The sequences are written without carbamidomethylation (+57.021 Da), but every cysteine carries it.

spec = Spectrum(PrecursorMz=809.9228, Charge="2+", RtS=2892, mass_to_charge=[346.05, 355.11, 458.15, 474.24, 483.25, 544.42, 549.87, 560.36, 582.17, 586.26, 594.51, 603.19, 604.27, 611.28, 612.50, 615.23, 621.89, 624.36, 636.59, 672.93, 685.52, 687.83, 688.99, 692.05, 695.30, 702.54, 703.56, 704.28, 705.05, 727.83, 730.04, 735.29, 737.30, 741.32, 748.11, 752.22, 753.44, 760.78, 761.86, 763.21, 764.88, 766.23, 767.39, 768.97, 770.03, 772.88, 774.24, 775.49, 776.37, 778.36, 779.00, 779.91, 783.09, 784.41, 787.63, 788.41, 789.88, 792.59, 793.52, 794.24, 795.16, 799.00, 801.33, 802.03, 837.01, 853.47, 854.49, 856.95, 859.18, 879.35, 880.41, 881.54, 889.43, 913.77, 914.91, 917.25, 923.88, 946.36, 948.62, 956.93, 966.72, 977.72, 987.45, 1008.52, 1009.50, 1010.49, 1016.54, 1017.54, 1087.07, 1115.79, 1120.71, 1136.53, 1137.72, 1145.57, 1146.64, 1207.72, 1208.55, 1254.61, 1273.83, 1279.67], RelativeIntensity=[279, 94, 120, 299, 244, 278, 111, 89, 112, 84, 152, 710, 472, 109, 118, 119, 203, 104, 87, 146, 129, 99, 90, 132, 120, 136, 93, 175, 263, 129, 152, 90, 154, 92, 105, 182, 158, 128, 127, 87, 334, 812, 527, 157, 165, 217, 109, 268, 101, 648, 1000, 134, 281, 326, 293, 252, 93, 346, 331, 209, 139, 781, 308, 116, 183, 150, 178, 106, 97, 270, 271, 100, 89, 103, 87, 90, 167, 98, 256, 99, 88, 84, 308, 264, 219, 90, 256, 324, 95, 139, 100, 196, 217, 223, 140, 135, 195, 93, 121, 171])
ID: VLQAAQELYEQNGR
Confidence: near certain
Modified residues: none
Theoretical neutral mass: 1617.8111 Da
Precursor error: +12.3 ppm
Explained intensity: 19%
Bond coverage: 7 of 13
Precursor neutral mass: 1617.831 Da
Annotated peaks: y6 (766.23), y5 (603.19), y4 (474.24), y3 (346.05), y7 (879.35), y8 (1008.52), b9 (1016.54), b5 (483.25), b10 (1145.57), y9 (1136.53), b8 (853.47), b10 13C (1146.64), b6 (611.28)

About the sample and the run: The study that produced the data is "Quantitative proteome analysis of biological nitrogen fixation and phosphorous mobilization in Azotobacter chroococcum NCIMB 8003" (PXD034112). The sample: organism: Azotobacter chroococcum; strain: NCIMB 8003; material: cells. Digestion: trypsin. Instrument: Orbitrap Fusion; fragmentation: CID. Fragment tolerance: 0.5 m/z.